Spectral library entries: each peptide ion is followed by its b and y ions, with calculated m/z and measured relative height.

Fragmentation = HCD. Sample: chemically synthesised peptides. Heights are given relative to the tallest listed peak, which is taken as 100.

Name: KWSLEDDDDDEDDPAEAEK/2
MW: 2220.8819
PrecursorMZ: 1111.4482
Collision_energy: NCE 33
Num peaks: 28
147.113 14 y1
276.155 14 y2
315.182 11 b2
347.193 30 y3
402.214 6 b3
476.235 15 y4
515.298 6 b4
547.272 4 y5
644.325 100 y6
759.352 18 y7
759.367 18 b6
838.316 3 b14^2+
874.379 9 y8
874.394 9 b7
989.421 4 b8
1003.421 5 y9
1104.448 4 b9
1118.448 7 y10
1219.475 8 b10
1233.475 4 y11
1348.502 7 y12
1348.518 7 b11
1463.529 8 y13
1463.544 8 b12
1578.556 30 y14
1578.571 30 b13
1707.599 4 y15
1907.715 5 y17

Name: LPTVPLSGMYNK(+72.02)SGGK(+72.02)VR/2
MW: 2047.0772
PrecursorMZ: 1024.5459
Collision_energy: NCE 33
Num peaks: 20
175.119 11 y1
211.144 21 b2
274.187 2 y2
312.192 38 b3
411.260 9 b4
508.313 2 b5
531.325 2 y4
588.346 6 y5
675.378 13 y6
819.419 10 y14^2+
875.495 7 y7
989.537 12 y8
1152.601 14 y9
1283.641 4 y10
1340.663 18 y11
1427.695 23 y12
1540.779 10 y13
1637.832 100 y14
1736.900 4 y15
1837.948 4 y16

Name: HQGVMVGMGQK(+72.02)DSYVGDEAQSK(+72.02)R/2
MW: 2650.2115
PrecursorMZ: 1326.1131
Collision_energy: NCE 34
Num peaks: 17
175.119 24 y1
266.125 81 b2
323.146 18 b3
422.215 38 b4
462.267 18 y3
553.255 33 b5
652.324 34 b6
661.363 24 y5
790.405 100 y6
905.432 24 y7
962.454 40 y8
1061.522 17 y9
1224.585 20 y10
1311.618 42 y11
1426.645 16 y12
1427.641 18 b13
1999.903 25 y17